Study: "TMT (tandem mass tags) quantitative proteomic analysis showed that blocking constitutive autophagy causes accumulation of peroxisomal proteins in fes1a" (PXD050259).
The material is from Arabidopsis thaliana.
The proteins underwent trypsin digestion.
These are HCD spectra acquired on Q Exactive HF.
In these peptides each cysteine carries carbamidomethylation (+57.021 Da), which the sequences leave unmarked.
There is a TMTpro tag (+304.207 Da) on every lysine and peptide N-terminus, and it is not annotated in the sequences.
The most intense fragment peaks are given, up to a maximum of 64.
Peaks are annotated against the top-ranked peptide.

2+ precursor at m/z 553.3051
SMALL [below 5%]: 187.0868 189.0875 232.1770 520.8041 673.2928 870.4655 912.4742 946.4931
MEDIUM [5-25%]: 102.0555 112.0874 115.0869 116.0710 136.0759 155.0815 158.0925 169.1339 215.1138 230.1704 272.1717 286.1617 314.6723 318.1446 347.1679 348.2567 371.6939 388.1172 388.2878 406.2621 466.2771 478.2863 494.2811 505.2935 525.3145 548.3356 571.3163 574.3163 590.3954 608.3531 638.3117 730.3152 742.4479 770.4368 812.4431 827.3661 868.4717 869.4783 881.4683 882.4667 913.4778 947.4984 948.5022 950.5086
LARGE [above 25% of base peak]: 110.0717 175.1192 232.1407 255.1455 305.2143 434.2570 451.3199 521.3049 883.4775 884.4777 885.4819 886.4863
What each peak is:
- y1 +R, 175.1192
- y2 +P, 272.1717
- y5 +GPV, 525.3145
- b1 +E, 434.2570
- b3 +M[Oxidation]G, 638.3117
- y1-17, 158.0925
- y2-17, 255.1455
- y6-64, 608.3531
- b3-64, 574.3163
- b5-64, 770.4368
- b6-18, 913.4778
- a1, 406.2621
- precursor-64(2+), 521.3049
- Imm-E, 102.0555
- Imm-R-17, 112.0874
- tag ion, 305.2143
Plausible peptides:
- EM[Oxidation]GPVPR: 99%
Share of listed intensity explained: 34%
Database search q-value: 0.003
Stretches of unproven order: P4-V5
Probably mixed in: EHGNSPGYYDGR [z=3] - y2 232.1407, y3 347.1679, b2 571.3163, y5 673.2928, y6 730.3152, y7 827.3661